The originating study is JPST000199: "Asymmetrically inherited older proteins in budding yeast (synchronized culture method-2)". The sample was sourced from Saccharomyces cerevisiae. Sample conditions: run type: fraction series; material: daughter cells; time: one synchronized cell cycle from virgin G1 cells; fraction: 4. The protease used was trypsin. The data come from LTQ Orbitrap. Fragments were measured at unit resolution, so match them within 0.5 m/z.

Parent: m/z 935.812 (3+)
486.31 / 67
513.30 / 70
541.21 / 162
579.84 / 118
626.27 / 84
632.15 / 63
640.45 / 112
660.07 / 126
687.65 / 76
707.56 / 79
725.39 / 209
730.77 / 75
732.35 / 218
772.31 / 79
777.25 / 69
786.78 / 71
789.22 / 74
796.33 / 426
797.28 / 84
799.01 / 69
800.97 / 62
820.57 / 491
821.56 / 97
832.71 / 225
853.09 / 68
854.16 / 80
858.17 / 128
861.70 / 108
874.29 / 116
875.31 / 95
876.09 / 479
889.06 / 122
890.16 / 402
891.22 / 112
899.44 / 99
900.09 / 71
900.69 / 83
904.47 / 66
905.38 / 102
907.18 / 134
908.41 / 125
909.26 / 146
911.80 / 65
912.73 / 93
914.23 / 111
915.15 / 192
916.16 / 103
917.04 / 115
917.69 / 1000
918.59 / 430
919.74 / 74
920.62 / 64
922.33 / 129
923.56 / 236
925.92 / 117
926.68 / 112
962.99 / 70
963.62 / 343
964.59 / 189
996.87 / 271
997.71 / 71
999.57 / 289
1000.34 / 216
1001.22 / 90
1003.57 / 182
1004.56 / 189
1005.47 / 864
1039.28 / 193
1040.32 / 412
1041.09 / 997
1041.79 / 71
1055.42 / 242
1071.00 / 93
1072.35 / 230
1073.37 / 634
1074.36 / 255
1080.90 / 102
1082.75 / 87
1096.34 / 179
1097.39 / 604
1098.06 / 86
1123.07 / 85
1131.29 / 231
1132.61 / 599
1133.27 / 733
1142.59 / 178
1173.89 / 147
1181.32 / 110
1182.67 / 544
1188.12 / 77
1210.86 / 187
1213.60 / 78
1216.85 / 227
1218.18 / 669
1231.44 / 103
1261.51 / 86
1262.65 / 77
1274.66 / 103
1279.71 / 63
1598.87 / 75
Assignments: y9 at 917.69, y14^2+ at 732.35, y16^2+ +TV at 832.71, y17^2+ +S at 876.09, y19^2+ +QM at 1005.47, y20^2+ +A at 1041.09, y21^2+ +I at 1097.39, y22^2+ +A at 1133.27, y23^2+ +V at 1182.67, y24^2+ +A at 1218.18, y25^2+ +I at 1274.66, b6 at 541.21, b8 +AI at 725.39, b9 +A at 796.33, b11 +QM at 1055.42, b12 +S at 1142.59, b21^2+ at 1071.00, y9-H2O at 899.44, a6 at 513.30, b9 iso1 at 797.28, y9 iso1 at 918.59
Best hit: GEAIAVAIAQMSTVDLASC(cam)DHGVVASVK(+6)
P(correct): 90%
Other contenders: none in contention
Modifications: carbamidomethylation on C19 and a heavy SILAC label on K28; Chemical formula: C112[13C]6H199N33O41S2; Matched intensity: 42%; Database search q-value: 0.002; Source protein: H/ACA ribonucleoprotein complex subunit CBF5 (CBF5, P33322); Species: Saccharomyces cerevisiae